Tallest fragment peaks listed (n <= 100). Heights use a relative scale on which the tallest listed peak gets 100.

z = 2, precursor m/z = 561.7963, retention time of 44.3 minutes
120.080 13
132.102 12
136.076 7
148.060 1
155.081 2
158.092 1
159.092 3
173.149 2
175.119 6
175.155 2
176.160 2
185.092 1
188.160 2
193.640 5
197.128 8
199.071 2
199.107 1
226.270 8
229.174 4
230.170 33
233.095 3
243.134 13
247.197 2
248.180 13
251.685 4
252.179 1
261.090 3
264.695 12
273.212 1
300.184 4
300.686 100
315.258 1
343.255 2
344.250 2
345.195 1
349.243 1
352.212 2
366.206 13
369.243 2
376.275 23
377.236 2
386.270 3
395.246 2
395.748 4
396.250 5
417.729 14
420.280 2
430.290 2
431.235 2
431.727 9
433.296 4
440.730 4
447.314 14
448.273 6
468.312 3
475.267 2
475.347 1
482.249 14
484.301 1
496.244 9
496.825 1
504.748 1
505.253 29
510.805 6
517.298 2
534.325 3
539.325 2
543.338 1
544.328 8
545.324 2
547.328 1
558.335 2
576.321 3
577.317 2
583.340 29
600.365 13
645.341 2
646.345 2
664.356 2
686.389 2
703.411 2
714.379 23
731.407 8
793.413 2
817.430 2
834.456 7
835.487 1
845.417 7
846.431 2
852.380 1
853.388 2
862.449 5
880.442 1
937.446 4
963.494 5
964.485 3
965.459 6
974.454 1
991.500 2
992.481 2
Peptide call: (+229.16)-RVDMMEL [strong, 95%]
Modified residues: a TMT 6/10/11-plex tag on the N-terminus
Elemental formula: C44[13C]4H84N11[15N]O14S2
Calculated monoisotopic mass: 1121.5776 Da
Error: +0.4 ppm
Intensity explained: 31%
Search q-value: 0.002
Protein's organism: Homo sapiens
Order taken from the database: V2-D3
Peak assignments: y1 at 132.102, whole tag at 230.170, y2-H2O at 243.134, b4²⁺ at 366.206, b1 at 386.270, b5²⁺ at 431.727, b2-NH3 at 468.312, b6²⁺ at 496.244, b3-NH3 at 583.340, b3 at 600.365, a4 at 703.411, b4-NH3 at 714.379, b4 at 731.407, a5 at 834.456, b5-NH3 at 845.417, b5 at 862.449, b6-NH3 at 974.454

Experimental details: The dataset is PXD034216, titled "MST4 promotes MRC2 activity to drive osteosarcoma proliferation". The sample is from Homo sapiens. Sample details: strain: SaOS-2; material: osteosarcoma cells; tmt mix: MST4 overexpression and empty vector control, three replicates each. The peptides come from proteins digested with trypsin. Setup: Orbitrap Fusion, HCD.